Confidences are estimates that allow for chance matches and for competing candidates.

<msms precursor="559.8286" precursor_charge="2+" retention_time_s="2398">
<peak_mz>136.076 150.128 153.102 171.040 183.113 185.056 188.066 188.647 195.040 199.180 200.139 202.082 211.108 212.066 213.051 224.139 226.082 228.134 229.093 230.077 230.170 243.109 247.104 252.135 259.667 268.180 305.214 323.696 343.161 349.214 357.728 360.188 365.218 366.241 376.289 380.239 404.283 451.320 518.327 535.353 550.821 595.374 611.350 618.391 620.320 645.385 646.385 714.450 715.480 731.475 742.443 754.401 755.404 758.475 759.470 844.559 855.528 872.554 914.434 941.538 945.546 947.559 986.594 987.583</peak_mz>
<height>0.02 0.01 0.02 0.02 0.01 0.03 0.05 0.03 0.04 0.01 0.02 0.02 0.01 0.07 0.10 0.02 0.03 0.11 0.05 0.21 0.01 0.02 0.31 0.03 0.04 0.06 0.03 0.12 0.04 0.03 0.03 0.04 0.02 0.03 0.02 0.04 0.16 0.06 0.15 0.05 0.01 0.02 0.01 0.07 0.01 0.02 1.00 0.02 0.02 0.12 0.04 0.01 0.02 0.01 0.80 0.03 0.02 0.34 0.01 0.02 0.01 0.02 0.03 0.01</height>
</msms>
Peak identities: {"200.139": "internal-IN-28", "228.134": "internal-IN", "229.093": "y2-18", "230.077": "y2-17", "243.109": "internal-NQ", "247.104": "y2", "305.214": "whole tag", "343.161": "y3-17", "360.188": "y3", "376.289": "a1", "404.283": "b1", "518.327": "b2", "550.821": "parent-18^2+", "618.391": "a3", "646.385": "b3", "731.475": "a4", "742.443": "b4-17", "759.470": "b4", "844.559": "a5", "855.528": "b5-17", "872.554": "b5", "986.594": "b6"}
Peptide call: (tmtpro)-VNQIINN (99%)
Molecular formula: C42[13C]7H84N12[15N]2O15
Theoretical neutral mass: 1117.6416 Da
Mass error: +0.9 ppm
Share of listed intensity explained: 74%
Bonds covered: 6 of 6
Measured neutral mass: 1117.643 Da
Peptide ends: one end was not made by the enzyme

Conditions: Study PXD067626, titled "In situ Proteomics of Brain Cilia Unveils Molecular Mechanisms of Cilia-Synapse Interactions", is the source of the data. Sample from Mus musculus. Sample details: extract: streptavidin-enriched biotinylated proteins; fraction: fraction 5. Digested with trypsin. Peptides were fragmented with HCD.